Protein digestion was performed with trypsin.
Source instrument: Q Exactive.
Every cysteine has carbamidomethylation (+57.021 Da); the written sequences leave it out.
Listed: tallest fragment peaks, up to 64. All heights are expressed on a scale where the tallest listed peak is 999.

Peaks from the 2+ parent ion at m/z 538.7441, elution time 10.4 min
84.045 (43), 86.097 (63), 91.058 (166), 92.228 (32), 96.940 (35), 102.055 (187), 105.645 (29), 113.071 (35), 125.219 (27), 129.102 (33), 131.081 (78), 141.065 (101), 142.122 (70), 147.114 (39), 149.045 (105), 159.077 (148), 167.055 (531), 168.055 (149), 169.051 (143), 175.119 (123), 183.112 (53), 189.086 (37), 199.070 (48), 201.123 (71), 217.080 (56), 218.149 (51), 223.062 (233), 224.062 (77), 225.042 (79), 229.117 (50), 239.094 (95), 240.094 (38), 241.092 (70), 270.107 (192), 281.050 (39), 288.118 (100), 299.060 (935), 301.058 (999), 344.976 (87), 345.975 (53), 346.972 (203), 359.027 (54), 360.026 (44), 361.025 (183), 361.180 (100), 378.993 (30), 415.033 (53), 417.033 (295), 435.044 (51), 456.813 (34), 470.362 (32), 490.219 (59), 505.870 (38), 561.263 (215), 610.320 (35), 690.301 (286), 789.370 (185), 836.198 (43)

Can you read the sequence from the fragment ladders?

A neutral mass of 1075.474 Da follows from the precursor at m/z 538.7441 with charge 2+.

y series | from C-terminus | start H2O + H+ (19.018):
y1 175.119: +156.101 = R
y(n) 361.180: +186.061 = tentatively W, or A + D, or E + G, order unknown
y(n) 490.219: +129.039 = E
y(n) 561.263: +71.044 = A
y(n) 690.301: +129.038 = E
y(n) 789.370: +99.069 = V
The whole peptide (MH+) lies 287.11 above the last y ion, matching tentatively T + W, order unknown

With a proton (1.007) as the starting point, the b ladder from the N-terminus reads:
b2 159.077: +158.070 = tentatively A + S, or G + T, order unknown
b3 288.118: +129.041 = E

These singly charged ions give only part of the sequence: <gap 158.070>EVEAE<gap 186.061>R.

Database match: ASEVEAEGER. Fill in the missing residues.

The gap of 158.070 is AS, calculated 158.069.
The gap of 186.061 is GE, calculated 186.064.
Calculated mass 1075.478 Da; observed 1075.474 Da.

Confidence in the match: secure
Interpreted peaks: 690.301 y6, 561.263 y5, 270.107 b3-18, 102.055 immonium E, 789.370 y7, 159.077 b2, 175.119 y1, 141.065 b2-18, 361.180 y3, 288.118 b3, 131.081 a2, 490.219 y4, 84.045 immonium E-18